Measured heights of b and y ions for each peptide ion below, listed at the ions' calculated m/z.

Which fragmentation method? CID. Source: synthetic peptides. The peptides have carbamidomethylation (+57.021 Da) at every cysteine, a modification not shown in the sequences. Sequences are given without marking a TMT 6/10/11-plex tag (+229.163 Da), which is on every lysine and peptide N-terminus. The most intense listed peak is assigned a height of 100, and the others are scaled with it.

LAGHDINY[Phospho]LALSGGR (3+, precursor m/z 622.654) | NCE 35
[188.601, 1](y4^2+) [232.140, 1](y2) [245.143, 2](y5^2+) [289.162, 11](y3) [304.690, 11](b4^2+) [337.203, 1](y7^2+)
[343.254, 12](b1) [362.203, 80](b5^2+) [376.194, 89](y4) [414.291, 9](b2) [418.745, 24](b6^2+) [458.718, 7](y8^2+)
[471.313, 26](b3) [475.766, 39](b7^2+) [489.278, 69](y5) [515.740, 11](y9^2+) [560.315, 57](y6) [572.282, 20](y10^2+)
[597.281, 100](b8^2+) [608.372, 43](b4) [629.795, 2](y11^2+) [653.823, 36](b9^2+) [673.399, 43](y7) [689.342, 56](b10^2+)
[698.324, 3](y12^2+) [723.399, 18](b5) [726.835, 3](y13^2+) [745.884, 14](b11^2+) [762.354, 5](y14^2+) [789.400, 3](b12^2+)
[817.911, 2](b13^2+) [836.483, 13](b6) [846.421, 8](b14^2+) [916.429, 21](y8) [950.526, 2](b7) [1030.472, 39](y9)
[1143.556, 6](y10) [1258.583, 2](y11)

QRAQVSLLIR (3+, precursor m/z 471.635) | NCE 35
[175.119, 28](y1) [201.147, 1](y3^2+) [257.689, 6](y4^2+) [288.203, 5](y2) [293.187, 3](b3^2+) [301.205, 1](y5^2+)
[357.216, 8](b4^2+) [358.229, 6](b1) [401.287, 14](y3) [406.751, 4](b5^2+) [450.267, 19](b6^2+) [506.809, 70](b7^2+)
[514.371, 12](y4) [528.338, 3](y9^2+) [563.351, 100](b8^2+) [585.367, 4](b3) [601.403, 35](y5) [619.893, 43](b9^2+)
[700.472, 13](y6) [713.426, 2](b4) [828.530, 3](y7) [899.567, 5](y8) [1012.610, 4](b7) [1125.694, 6](b8)

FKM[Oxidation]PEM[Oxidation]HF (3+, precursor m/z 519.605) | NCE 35
[166.086, 8](y1) [303.145, 33](y2) [338.642, 8](y5^2+) [367.752, 8](b2^2+) [377.239, 42](b1) [441.270, 25](b3^2+)
[450.181, 100](y3) [489.796, 33](b4^2+) [554.317, 58](b5^2+) [590.788, 17](y7^2+) [627.835, 67](b6^2+) [696.364, 33](b7^2+)
[881.532, 42](b3)